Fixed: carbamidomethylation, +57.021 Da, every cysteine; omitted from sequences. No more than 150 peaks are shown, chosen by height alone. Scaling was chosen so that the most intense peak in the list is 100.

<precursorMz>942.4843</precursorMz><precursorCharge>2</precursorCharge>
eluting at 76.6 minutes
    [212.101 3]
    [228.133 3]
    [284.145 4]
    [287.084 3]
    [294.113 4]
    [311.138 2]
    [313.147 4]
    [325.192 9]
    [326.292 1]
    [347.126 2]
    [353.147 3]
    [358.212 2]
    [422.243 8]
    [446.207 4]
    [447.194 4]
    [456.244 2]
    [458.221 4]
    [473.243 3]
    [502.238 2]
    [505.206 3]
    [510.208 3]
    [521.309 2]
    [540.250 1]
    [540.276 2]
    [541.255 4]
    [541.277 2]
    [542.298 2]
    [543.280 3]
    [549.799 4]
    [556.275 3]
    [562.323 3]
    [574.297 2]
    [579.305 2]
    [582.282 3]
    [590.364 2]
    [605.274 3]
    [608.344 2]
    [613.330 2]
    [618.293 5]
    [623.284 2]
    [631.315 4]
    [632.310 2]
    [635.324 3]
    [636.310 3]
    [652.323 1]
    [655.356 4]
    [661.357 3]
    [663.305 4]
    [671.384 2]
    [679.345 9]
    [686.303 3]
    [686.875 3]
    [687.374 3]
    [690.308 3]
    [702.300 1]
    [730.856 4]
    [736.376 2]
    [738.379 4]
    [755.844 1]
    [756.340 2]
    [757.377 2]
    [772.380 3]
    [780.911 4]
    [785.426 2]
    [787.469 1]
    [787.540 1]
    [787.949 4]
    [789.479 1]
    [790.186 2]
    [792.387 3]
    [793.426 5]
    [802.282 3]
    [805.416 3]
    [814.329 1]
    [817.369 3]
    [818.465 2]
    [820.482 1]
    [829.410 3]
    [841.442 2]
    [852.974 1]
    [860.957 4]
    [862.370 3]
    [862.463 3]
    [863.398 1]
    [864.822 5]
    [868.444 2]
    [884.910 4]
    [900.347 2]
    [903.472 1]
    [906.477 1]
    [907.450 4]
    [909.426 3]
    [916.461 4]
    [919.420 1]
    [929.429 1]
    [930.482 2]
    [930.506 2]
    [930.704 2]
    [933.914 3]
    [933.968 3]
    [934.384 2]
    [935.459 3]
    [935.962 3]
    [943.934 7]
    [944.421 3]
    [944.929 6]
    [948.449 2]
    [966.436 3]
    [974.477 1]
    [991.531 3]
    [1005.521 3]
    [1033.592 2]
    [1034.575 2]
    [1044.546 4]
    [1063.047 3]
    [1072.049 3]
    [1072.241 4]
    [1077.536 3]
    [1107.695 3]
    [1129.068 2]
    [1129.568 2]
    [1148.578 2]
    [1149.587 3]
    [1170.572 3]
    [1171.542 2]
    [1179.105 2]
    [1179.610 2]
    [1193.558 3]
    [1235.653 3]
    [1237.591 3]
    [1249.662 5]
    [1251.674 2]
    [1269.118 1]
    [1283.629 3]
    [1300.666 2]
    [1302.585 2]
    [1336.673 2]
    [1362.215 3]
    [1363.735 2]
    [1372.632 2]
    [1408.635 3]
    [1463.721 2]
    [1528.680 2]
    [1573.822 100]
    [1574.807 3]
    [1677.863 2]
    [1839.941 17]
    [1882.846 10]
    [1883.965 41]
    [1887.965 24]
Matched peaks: 422.24 = y3 +FQK; 679.35 = y5 +EQ; 1033.59 = y8 +LQI; 1249.66 = y10 +TD; 1573.82 = y13 +PNL; 860.96 = y14^2 +F; 311.14 = b2 +YF; 635.32 = b5 +PNL; 736.38 = b6 +T; 903.47 = y7-NH3; 505.21 = b4-NH3; 618.29 = b5-NH3; 933.97 = prec-NH3^2; 1883.97 = prec; 325.19 = internal-PNL
Best hit: YFPNLTDLQIEQFQK, good, 90%
PTMs: none | Calculated mass: 1882.9465 Da | Matched intensity: 33% | Bonds covered: 7 of 14 | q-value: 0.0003 | Protein match: Ribosomal RNA small subunit methyltransferase G (rsmG, A5FJ42) | Protein positions: 7-21 | Species: Flavobacterium johnsoniae | Precursor neutral mass: 1882.954 Da | Order not shown by the fragments: P3-L5, L8-I10, E11-Q12, F13-K15

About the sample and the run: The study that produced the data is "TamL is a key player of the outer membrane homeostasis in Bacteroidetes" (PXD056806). The biological source of the sample is Flavobacterium johnsoniae. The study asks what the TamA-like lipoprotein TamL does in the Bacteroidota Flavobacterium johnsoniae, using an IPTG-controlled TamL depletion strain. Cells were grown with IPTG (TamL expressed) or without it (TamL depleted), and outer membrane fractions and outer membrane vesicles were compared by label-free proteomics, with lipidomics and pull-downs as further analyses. Conditions of this sample: medium: CYE medium. Cleavage enzyme: trypsin. The measurements were made on timsTOF Pro.